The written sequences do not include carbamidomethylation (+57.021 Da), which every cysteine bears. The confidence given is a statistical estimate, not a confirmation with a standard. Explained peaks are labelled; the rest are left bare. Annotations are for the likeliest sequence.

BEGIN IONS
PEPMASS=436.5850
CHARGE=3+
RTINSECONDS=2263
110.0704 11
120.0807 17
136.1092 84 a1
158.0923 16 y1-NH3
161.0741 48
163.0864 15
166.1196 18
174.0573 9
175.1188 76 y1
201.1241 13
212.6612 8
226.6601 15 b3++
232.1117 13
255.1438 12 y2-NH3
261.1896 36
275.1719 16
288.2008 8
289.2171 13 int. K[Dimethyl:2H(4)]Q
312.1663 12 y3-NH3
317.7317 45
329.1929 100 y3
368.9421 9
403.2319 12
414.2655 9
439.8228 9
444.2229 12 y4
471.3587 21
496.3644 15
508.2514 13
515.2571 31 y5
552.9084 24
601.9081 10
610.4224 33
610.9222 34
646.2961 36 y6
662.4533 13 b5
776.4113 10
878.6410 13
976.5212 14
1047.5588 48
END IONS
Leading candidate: [Dimethyl:2H(4)]-MK[Dimethyl:2H(4)]QPIMADGPR (confidence 0.90)
Elemental formula: C56H90[2H]8N16O15S2
Mass error: -0.7 ppm
Matched intensity: 44%
Cleavages seen: 6 of 10
Protein match: Zinc finger E-box-binding homeobox 2 (Zeb2, Q9R0G7)
Residues: 1-11
Species: Mus musculus

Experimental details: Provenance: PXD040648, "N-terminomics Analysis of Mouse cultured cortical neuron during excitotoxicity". Sampled organism(s): Mus musculus. Sample conditions: strain: C57BL/6; material: primary cortical neurons (embryonic, 7 days in vitro); medium: neurobasal medium with B27; extract: N-terminal peptide enrichment (TAILS); fraction: fraction 2. The digesting enzyme was trypsin. Tandem mass spectra were obtained on LTQ Orbitrap by means of HCD fragmentation.